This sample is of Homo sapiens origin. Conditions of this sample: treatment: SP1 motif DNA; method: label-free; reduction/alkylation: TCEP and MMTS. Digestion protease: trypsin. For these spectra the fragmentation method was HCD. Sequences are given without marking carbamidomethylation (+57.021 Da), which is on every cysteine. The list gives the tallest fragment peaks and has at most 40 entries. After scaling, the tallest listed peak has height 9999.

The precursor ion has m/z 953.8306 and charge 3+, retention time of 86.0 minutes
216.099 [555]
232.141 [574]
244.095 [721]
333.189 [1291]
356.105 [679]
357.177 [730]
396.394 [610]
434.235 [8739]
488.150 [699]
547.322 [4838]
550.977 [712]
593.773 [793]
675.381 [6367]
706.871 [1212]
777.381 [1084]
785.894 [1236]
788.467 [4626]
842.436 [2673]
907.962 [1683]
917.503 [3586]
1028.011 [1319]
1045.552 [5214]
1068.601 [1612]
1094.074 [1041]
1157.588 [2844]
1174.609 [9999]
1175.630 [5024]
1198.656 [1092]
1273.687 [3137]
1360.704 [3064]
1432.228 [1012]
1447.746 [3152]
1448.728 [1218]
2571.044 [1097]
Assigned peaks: int(NT) (216.099); y2 (232.141); int(QD) (244.095); y3 (333.189); int(QDI) (357.177); y4 (434.235); y5 (547.322); y6 (675.381); b12²⁺ (706.871); y7 (788.467); b7 (842.436); b16²⁺ (907.962); y8 (917.503); b18-NH3²⁺ (1028.011); y9 (1045.552); b9 (1068.601); y10-NH3 (1157.588); y10 (1174.609); y11 (1273.687); y12 (1360.704); y13 (1447.746)
Suggested sequence: KKEVNQDILENTSSVEQELQITTGR
Match probability: 99%
Mods: none; Molecular formula: C119H203N35O46; Explained intensity: 81%; Residues whose order the peaks leave open: K1-D7, E10-T12, G24-R25